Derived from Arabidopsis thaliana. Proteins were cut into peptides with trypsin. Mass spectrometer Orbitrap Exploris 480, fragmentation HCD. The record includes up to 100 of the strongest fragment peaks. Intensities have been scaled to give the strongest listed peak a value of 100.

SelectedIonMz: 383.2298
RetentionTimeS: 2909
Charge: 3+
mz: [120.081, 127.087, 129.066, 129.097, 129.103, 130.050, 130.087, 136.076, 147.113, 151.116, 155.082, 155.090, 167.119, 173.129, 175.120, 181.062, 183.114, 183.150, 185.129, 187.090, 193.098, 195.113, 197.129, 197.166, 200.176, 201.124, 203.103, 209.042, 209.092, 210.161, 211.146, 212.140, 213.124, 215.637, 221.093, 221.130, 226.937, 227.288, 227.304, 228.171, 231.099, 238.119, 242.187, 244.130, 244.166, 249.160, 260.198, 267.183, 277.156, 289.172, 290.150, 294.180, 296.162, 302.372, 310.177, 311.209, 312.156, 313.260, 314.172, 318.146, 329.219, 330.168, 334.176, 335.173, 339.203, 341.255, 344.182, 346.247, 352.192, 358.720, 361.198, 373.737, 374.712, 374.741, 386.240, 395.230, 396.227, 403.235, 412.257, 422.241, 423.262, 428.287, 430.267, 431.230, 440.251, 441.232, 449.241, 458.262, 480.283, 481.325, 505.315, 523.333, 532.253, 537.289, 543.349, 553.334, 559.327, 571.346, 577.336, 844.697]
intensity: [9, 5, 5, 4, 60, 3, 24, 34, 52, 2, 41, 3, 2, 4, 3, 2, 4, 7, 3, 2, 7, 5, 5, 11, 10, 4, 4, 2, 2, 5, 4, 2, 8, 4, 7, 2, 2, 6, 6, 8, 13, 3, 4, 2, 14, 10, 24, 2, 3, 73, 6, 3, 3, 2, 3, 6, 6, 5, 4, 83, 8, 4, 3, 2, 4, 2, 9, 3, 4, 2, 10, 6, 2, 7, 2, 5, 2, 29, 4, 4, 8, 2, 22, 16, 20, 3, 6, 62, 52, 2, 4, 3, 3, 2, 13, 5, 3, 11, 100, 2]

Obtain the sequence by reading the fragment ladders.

Neutral mass 1146.668 Da (precursor m/z 383.2298, 3+).

y series, read from the C-terminus, beginning at water plus a proton (19.018):
y1 147.113: +128.095 = K
y2 260.198: +113.085 = L/I
y3 423.262: +163.064 = Y
y4 480.283: +57.021 = G
y5 577.336: +97.053 = P
From the last y ion to the whole peptide (MH+): 570.34 = an unassigned stretch

The b series goes from the N-terminus, and its starting value is a proton (1.007):
b2 228.171: +227.164 = a gap that could be K + V
b3 329.219: +101.048 = T
b4 458.262: +129.043 = E
b5 571.346: +113.084 = L/I

Putting the steps together: [227.164]TELPGYLK. This is not a full sequence. I and L are not distinguished.

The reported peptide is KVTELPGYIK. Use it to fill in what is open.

227.164 = KV (calculated 227.163)
The peptide's calculated mass is 1146.665 Da.

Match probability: 0.99
Fragment annotation: int. PG-CO at 127.087 | y1-H2O at 129.103 | y1-NH3 at 130.087 | immonium Y at 136.076 | y1 at 147.113 | int. PG at 155.082 | int. VT-CO at 173.129 | int. VT-H2O at 183.114 | int. GY-CO at 193.098 | a2 at 200.176 | int. VT at 201.124 | int. TE-CO at 203.103 | b2-H2O at 210.161 | b2-NH3 at 211.146 | int. GY at 221.093 | b2 at 228.171 | int. TE at 231.099 | y2-H2O at 242.187 | int. YI-CO at 249.160 | y2 at 260.198 | int. YI at 277.156 | y5^2+ at 289.172 | b3-H2O at 311.209 | int. VTE-H2O at 312.156 | int. PGY at 318.146 | b3 at 329.219 | int. VTE at 330.168 | int. GYI at 334.176 | int. TEL at 344.182 | y3 at 423.262 | a4 at 430.267 | int. LPGY at 431.230 | b4-H2O at 440.251 | b4-NH3 at 441.232 | b4 at 458.262 | y4 at 480.283 | a5 at 543.349 | b5-H2O at 553.334 | b5 at 571.346 | y5 at 577.336